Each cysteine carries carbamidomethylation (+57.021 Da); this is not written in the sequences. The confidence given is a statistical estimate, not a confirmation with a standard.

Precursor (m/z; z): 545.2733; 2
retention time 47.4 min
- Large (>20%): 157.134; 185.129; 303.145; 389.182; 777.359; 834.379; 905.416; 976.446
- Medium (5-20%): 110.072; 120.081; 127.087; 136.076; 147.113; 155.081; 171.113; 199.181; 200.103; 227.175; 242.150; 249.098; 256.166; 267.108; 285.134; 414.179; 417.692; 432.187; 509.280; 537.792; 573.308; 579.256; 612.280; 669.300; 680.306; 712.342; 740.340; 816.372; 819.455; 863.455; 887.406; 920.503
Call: LAAGPTFQ[Deamidated]HF
Est. probability: 99%
Calculated mass: 1088.5291 Da
What each peak is:
110.07 immonium H
120.08 immonium F
127.09 internal GP-CO
155.08 internal GP
157.13 a2
185.13 b2
200.10 internal AAG
256.17 b3
267.11 internal Q[Deamidated]H
285.13 y2-H2O
303.15 y2
389.18 y6²⁺
414.18 y3-H2O
417.69 y7²⁺
432.19 y3
579.26 y4
612.28 internal PTFQ[Deamidated]H
680.31 y5
777.36 y6
816.37 y7-H2O
834.38 y7
887.41 y8-H2O
905.42 y8
976.45 y9

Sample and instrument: Species of origin: Homo sapiens. Fragmentation used: HCD.